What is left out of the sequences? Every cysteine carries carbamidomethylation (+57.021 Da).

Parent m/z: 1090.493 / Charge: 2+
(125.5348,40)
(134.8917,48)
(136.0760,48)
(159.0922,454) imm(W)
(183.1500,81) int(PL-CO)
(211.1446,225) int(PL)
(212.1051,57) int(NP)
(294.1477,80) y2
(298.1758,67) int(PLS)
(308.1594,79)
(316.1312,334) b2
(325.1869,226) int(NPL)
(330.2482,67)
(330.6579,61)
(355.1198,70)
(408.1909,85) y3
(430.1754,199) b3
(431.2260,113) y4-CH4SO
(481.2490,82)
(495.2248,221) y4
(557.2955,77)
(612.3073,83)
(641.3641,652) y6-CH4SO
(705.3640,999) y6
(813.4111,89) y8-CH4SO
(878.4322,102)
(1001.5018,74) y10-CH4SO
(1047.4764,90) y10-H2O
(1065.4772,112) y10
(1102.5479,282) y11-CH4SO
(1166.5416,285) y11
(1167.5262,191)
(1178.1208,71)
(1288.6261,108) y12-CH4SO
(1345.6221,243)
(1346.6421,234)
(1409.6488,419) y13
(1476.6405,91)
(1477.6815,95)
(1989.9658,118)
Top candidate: WENPLMGWTSTGDPLSNM[+15.9949]K [99%]
PTMs: oxidation on M18; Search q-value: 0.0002; Order taken from the database: W1-E2, P4-M6, G7-W8, S10-D13, P14-L15, M18-K19

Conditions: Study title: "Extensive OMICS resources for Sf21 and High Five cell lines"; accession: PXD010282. Species listed for the study: Spodoptera frugiperda and Trichoplusia ni. Conditions of this sample: strain: High Five; material: cells; extract: tryptic peptides, high pH reversed-phase prefractionated; method: MaxQuant Andromeda peak list, HCD FTMS. Protease: trypsin. Where isotope peaks gave a fragment's charge, it was converted to its singly charged m/z.